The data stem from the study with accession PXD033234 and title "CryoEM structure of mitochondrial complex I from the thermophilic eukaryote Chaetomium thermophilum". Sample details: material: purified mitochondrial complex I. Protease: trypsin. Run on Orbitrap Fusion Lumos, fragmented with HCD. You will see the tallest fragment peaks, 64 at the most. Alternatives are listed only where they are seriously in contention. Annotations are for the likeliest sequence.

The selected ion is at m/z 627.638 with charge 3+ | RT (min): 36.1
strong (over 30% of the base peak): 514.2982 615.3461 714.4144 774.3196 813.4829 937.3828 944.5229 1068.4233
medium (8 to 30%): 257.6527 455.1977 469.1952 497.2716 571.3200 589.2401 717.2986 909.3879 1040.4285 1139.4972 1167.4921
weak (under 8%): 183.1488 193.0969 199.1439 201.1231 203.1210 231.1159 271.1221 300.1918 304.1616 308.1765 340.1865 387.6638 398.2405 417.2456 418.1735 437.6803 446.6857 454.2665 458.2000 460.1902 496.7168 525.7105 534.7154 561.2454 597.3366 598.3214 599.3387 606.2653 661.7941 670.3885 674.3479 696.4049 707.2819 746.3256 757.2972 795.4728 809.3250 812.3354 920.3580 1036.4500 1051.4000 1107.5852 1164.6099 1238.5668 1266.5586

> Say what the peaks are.
VV internal 199.1439; VT internal 201.1231; MV-CO internal 203.1210; MV internal 231.1159; y4^2 257.6527; b2-NH3 271.1221; VVT internal 300.1918; y2 304.1616; y5^2 308.1765; PLE internal 340.1865; b7^2 387.6638; y7-H2O^2 398.2405; y3 417.2456; RDGE internal 458.2000; b8^2 469.1952; y4-NH3 497.2716; y4 514.2982; b9-H2O^2 525.7105; b9^2 534.7154; a5 561.2454; b5 589.2401; y5-H2O 597.3366; y5-NH3 598.3214; y5 615.3461; y6-H2O 696.4049; y6 714.4144; b6 717.2986; a7 746.3256; b7-NH3 757.2972; b7 774.3196; y7-H2O 795.4728; y7 813.4829; a8 909.3879; b8-NH3 920.3580; b8 937.3828; y8 944.5229; a9 1040.4285; b9-NH3 1051.4000; b9 1068.4233; y9 1107.5852; a10 1139.4972; y10 1164.6099; b10 1167.4921; a11 1238.5668; b11 1266.5586

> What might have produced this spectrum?
MRDGEQGYMVVTPLER, probability 99%

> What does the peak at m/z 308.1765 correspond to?
It is y5^2 at m/z 308.1765: the last 5 residues (TPLER), charge 2+.

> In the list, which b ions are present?
b5, b6, b7, b8, b9, b10 and b11.